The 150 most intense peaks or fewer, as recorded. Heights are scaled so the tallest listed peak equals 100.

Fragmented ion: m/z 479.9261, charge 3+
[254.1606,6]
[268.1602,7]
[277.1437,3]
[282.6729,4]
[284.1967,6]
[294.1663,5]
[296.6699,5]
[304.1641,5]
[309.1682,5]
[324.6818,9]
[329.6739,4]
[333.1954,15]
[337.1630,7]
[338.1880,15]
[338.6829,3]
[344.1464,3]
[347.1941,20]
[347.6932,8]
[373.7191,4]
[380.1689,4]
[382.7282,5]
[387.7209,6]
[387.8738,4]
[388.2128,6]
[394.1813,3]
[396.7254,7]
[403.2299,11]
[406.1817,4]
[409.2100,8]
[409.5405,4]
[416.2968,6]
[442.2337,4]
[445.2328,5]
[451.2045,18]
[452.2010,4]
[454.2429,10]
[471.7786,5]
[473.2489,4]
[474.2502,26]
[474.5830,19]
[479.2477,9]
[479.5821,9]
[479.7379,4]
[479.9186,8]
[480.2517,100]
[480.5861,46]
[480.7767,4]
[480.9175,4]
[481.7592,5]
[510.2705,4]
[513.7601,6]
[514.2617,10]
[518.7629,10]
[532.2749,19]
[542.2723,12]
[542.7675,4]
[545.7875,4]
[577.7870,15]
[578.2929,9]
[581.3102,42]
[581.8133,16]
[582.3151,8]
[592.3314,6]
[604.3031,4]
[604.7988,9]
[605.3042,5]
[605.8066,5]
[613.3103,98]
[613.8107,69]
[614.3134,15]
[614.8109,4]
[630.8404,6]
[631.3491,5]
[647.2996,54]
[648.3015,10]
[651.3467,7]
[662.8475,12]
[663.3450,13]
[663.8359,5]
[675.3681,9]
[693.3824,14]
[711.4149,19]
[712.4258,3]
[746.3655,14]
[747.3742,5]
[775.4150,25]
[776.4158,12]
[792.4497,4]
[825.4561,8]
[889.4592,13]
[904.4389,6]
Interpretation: LVAAGHNPM[+15.9949]DIKR
Conf.: very strong, 99%
Competing matches: -
PTMs: oxidation on M9
Monoisotopic mass: 1436.7558 Da
Precursor error: +0.5 ppm
Protein: Chaperonin GroEL 2 (groEL2, Q1D2S1)
Position in protein: 105-117
Stretches of unproven order: P8-D10, I11-R13
Labelled peaks: 416.2968 y3+ | 775.4150 y6+ | 388.2128 y6++ | 889.4592 y7+ | 445.2328 y7++ | 513.7601 y8++ | 542.2723 y9++ | 577.7870 y10++ | 613.3103 y11++ | 409.2100 y11+++ | 662.8475 y12++ | 442.2337 y12+++ | 284.1967 b3+ | 711.4149 y6-CH4SO+ | 825.4561 y7-CH4SO+ | 481.7592 y8-CH4SO++ | 510.2705 y9-CH4SO++ | 581.3102 y11-CH4SO++ | 604.3031 y11-H2O++ | 604.7988 y11-NH3++ | 630.8404 y12-CH4SO++ | 474.2502 precursor-NH3+++ | 337.1630 internal AAGH | 380.1689 internal AGHN | 406.1817 internal GHNP | 409.5405 y11+++ iso1 | 474.5830 precursor-NH3+++ iso1 | 578.2929 y10++ iso1 | 581.8133 y11-CH4SO++ iso1 | 582.3151 y11-CH4SO++ iso2 | 605.3042 y11-NH3++ iso1 | 605.8066 y11-NH3++ iso2 | 613.8107 y11++ iso1 | 614.3134 y11++ iso2 | 614.8109 y11++ iso3 | 663.3450 y12++ iso1 | 776.4158 y6+ iso1
Probably mixed in: HRIQGTVDEVER [z=3] - 294.1663 b2+ | 304.1641 y2+ | 403.2299 y3+ | 532.2749 y4+ | 592.3314 b5+ | 647.2996 y5+ | 693.3824 b6+ | 746.3655 y6+ | 792.4497 b7+ | 904.4389 y8+

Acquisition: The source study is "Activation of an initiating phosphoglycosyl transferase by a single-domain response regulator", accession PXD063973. Biological source: Myxococcus xanthus DK 1622. Sample details: strain: DK1622 background; material: cells. The protease here was trypsin. Spectra were acquired by HCD fragmentation; the instrument was Orbitrap Exploris 480.